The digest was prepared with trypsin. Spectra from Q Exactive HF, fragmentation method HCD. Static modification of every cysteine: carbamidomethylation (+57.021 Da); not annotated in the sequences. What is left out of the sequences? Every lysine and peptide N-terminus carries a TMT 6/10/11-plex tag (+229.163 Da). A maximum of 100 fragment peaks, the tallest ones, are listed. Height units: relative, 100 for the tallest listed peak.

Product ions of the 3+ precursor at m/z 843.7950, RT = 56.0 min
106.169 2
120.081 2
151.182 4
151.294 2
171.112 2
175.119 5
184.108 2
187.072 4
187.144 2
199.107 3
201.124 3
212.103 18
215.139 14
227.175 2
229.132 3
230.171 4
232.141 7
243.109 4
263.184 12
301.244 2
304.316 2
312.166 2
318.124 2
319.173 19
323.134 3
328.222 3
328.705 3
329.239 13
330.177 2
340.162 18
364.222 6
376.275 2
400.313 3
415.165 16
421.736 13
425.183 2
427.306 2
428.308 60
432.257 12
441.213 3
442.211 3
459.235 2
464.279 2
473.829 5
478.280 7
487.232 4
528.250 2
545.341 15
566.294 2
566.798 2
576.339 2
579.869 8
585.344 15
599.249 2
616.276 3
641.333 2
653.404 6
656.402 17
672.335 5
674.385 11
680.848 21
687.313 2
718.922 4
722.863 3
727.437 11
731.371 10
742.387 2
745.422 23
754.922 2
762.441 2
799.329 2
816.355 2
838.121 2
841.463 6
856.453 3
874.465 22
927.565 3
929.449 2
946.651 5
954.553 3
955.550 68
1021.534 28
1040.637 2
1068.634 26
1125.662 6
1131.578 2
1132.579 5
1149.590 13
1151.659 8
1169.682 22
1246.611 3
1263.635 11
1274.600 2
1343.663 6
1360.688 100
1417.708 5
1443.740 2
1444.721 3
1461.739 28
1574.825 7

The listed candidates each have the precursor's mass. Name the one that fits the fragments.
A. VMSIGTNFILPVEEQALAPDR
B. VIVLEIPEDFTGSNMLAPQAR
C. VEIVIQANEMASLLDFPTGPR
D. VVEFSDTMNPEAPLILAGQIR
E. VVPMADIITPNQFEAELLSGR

E
Matched b and y fragment ions: 3 for A, 2 for B, 2 for C, 3 for D and 23 for E.

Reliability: 99%
Annotated peaks: 175.119 (y1); 232.141 (y2); 319.173 (y3); 432.257 (y4); 545.341 (y5); 674.385 (y6); 745.422 (y7); 874.465 (y8); 1021.534 (y9); 1149.590 (y10); 1263.635 (y11); 1360.688 (y12); 680.848 (y12^2); 1461.739 (y13); 731.371 (y13^2); 1574.825 (y14); 329.239 (b1); 428.308 (b2); 656.402 (b4); 727.437 (b5); 955.550 (b7); 1068.634 (b8); 1169.682 (b9); 856.453 (y8-H2O); 1131.578 (y10-H2O); 566.294 (y10-H2O^2); 1246.611 (y11-NH3); 1343.663 (y12-NH3); 672.335 (y12-NH3^2); 1444.721 (y13-NH3); 722.863 (y13-NH3^2); 301.244 (a1); 400.313 (a2); 1040.637 (a8); 838.121 (parent-NH3^3); 171.112 (internal TP-CO); 184.108 (internal PN-CO); 187.072 (internal AD); 187.144 (internal IT-CO); 199.107 (internal TP); 201.124 (internal LS); 212.103 (internal PN); 215.139 (internal IT); 227.175 (internal II); 243.109 (internal NQ); 328.222 (internal IIT); 340.162 (internal PNQ); 415.165 (internal PMAD); 441.213 (internal TPNQ); 487.232 (internal PNQF); 528.250 (internal PMADI); 616.276 (internal PNQFE); 641.333 (internal PMADII); 687.313 (internal PNQFEA); 120.081 (imm(F)); 230.171 (whole tag); 566.798 (y10-H2O^2 iso1)